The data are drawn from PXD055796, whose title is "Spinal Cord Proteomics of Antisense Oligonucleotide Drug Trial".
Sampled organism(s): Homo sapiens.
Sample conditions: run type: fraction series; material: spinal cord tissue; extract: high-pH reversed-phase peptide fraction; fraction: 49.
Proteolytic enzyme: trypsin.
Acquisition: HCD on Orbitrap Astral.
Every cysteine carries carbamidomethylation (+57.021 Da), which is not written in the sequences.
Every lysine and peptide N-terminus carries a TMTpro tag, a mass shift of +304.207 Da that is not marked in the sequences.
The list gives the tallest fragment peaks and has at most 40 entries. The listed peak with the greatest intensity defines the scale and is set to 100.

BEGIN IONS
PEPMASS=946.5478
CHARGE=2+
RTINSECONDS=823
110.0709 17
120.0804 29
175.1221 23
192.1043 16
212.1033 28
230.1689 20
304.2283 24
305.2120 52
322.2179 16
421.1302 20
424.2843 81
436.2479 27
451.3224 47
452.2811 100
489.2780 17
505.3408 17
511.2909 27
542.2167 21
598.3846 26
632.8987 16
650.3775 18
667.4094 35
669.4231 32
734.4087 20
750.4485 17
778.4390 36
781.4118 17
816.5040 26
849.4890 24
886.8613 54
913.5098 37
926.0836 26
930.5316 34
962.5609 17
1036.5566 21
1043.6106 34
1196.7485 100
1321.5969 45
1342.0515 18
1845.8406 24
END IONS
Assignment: FPTQALNFAFK
ID confidence: 99%
Mods: only the fixed ones; Chemical formula: C79[13C]14H140N16[15N]4O21; Share of listed intensity explained: 49%; Bond coverage: 9 of 10; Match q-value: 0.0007; Cleavage: one end was not made by the enzyme; Stretches of unproven order: P2-T3
Annotated peaks:
imm F: 120.08
whole tag: 305.21
a1+: 424.28
y1+: 451.32
b1+: 452.28
y2+: 598.38
b3+: 650.38
y3+: 669.42
a4+: 750.45
b4+: 778.44
y4+: 816.50
b5+: 849.49
y5-NH3+: 913.51
y5+: 930.53
b6+: 962.56
y6+: 1043.61